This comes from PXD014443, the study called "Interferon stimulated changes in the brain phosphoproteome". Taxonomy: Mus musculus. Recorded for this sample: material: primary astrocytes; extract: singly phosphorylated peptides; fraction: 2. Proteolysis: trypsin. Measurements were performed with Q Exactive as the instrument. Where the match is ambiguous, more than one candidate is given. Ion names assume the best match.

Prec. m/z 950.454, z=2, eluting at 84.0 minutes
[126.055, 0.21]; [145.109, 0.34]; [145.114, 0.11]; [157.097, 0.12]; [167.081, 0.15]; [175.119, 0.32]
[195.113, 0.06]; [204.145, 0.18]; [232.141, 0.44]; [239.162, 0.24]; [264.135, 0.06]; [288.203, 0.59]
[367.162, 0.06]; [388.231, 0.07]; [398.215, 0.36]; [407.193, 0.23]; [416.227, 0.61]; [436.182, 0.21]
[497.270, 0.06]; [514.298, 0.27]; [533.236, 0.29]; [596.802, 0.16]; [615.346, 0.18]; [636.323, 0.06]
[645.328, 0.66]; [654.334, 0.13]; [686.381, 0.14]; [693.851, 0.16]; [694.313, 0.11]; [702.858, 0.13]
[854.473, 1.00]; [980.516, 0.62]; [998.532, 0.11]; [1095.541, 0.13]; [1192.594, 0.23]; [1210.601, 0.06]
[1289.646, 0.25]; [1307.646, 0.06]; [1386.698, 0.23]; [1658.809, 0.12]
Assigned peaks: 175.119 (y1 +R), 288.203 (y2 +I), 514.298 (y4 +PE), 615.346 (y5 +T), 686.381 (y6 +A), 854.473 (y8 +PA), 694.313 (y13(2+)), 232.141 (b1 +[iTRAQ4plex]-S), 416.227 (b3 +PS), 497.270 (y4-NH3), 980.516 (y10-H3PO4), 1095.541 (y11-H3PO4), 1192.594 (y12-H3PO4), 596.802 (y12-H3PO4(2+)), 1289.646 (y13-H3PO4), 645.328 (y13-H3PO4(2+)), 1386.698 (y14-H3PO4), 693.851 (y14-H3PO4(2+)), 398.215 (b3-H2O), 204.145 (a1), 388.231 (a3), 195.113 (internal PP), 367.162 (internal PPDG), 407.193 (internal PPPD), 145.109 (cleaved tag)
Suggested sequence: [iTRAQ4plex]-SPSPPPDGS[Phospho]PAATPEIR [0.99]
Molecular formula: C76[13C]3H127N21[15N]O30P
Calculated monoisotopic mass: 1898.8897 Da
Bond coverage: 9 of 16
Taxon: Mus musculus
Order not shown by the fragments: P2-S3, P5-S9, P10-A11, P14-E15